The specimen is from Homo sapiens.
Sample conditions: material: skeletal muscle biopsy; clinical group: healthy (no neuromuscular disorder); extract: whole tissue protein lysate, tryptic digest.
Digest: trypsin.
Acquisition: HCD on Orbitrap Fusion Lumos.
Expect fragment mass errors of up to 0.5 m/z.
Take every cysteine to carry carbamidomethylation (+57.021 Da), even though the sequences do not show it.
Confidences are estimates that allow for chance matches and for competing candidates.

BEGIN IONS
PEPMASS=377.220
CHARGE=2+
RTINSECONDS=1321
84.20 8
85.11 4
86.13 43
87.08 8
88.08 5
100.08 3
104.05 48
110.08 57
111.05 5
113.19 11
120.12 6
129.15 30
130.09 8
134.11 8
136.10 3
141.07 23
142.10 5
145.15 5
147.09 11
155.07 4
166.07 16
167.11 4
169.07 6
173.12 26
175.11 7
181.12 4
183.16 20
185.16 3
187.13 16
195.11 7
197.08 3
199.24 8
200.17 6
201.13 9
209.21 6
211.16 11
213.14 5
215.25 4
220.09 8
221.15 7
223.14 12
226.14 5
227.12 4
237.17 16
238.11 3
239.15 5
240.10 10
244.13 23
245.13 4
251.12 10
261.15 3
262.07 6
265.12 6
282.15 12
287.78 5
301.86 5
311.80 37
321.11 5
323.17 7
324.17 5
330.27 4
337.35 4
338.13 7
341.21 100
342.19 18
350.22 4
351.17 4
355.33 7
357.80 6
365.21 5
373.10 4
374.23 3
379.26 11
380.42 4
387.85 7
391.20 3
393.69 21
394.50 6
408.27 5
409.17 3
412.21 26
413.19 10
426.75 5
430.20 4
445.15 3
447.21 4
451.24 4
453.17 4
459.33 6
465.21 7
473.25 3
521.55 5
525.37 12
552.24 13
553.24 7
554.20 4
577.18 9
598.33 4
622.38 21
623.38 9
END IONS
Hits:
1. MPLAPPK 99%
Theoretical neutral mass: 752.4255 Da; Protein match: Isoform 12 of Titin (TTN, Q8WZ42-12); Residues: 12972-12978; Order not fixed by the main ion series: none
Matched peaks:
- 341.21: y3
- 86.13: imm(L/I)
- 311.80: y6^2
- 129.15: y1-H2O
- 412.21: y4
- 244.13: y2
- 622.38: y6
- 342.19: b3
- 525.37: y5
- 211.16: b2-H2O
- 147.09: y1
- 201.13: a2
- 623.38: y6 isotope
- 323.17: y3-H2O
- 226.14: y2-H2O